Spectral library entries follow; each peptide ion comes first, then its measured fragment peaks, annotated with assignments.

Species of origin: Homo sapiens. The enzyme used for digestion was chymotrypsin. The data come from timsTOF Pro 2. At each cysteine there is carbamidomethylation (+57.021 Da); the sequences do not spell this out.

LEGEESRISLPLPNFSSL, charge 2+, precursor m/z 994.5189
Mz:243.163 ab:15
Mz:359.200 ab:32
Mz:417.241 ab:24
Mz:422.268 ab:15
Mz:446.229 ab:34
Mz:453.266 ab:28
Mz:515.249 ab:14
Mz:533.265 ab:19
Mz:558.251 ab:13 ion:b5
Mz:558.266 ab:27
Mz:567.300 ab:41 ion:y5
Mz:569.329 ab:19
Mz:645.290 ab:28 ion:b6
Mz:646.339 ab:35 ion:y6-H2O
Mz:647.318 ab:15 ion:y6-NH3
Mz:656.351 ab:27 ion:int PLPNFS
Mz:664.348 ab:999 ion:y6
Mz:667.364 ab:31
Mz:711.400 ab:18 ion:b13++
Mz:711.882 ab:14
Mz:711.902 ab:26 ion:b13++ isotope
Mz:768.409 ab:23 ion:b14++
Mz:768.914 ab:30 ion:b14++ isotope
Mz:777.412 ab:21 ion:y7
Mz:777.431 ab:27
Mz:801.382 ab:34 ion:b7
Mz:810.883 ab:18
Mz:819.442 ab:15
Mz:827.943 ab:13
Mz:833.441 ab:28 ion:b15-NH3++
Mz:841.948 ab:119 ion:b15++
Mz:842.478 ab:18
Mz:856.466 ab:17 ion:y8-H2O
Mz:857.449 ab:18 ion:y8-NH3
Mz:857.888 ab:15
Mz:873.466 ab:57 ion:y16++
Mz:874.471 ab:817 ion:y8
Mz:876.955 ab:38 ion:b16-NH3++
Mz:885.460 ab:117 ion:b16++
Mz:896.412 ab:20 ion:b8-H2O
Mz:914.459 ab:124 ion:b8
Mz:919.975 ab:40 ion:b17-H2O++
Mz:928.974 ab:66 ion:b17++
Mz:934.837 ab:15
Mz:952.513 ab:16
Mz:952.633 ab:18
Mz:956.626 ab:19
Mz:956.952 ab:26
Mz:957.179 ab:13
Mz:964.827 ab:14
Mz:964.944 ab:16
Mz:965.060 ab:14
Mz:976.237 ab:15
Mz:976.509 ab:20
Mz:985.506 ab:86 ion:prec-H2O++
Mz:987.541 ab:78 ion:y9
Mz:1001.483 ab:88 ion:b9
Mz:1003.535 ab:13
Mz:1074.569 ab:61 ion:y10
Mz:1075.558 ab:13 ion:y10 isotope
Mz:1114.556 ab:503 ion:b10
Mz:1211.596 ab:21 ion:b11
Mz:1224.352 ab:13
Mz:1324.672 ab:164 ion:b12
Conf.: 99%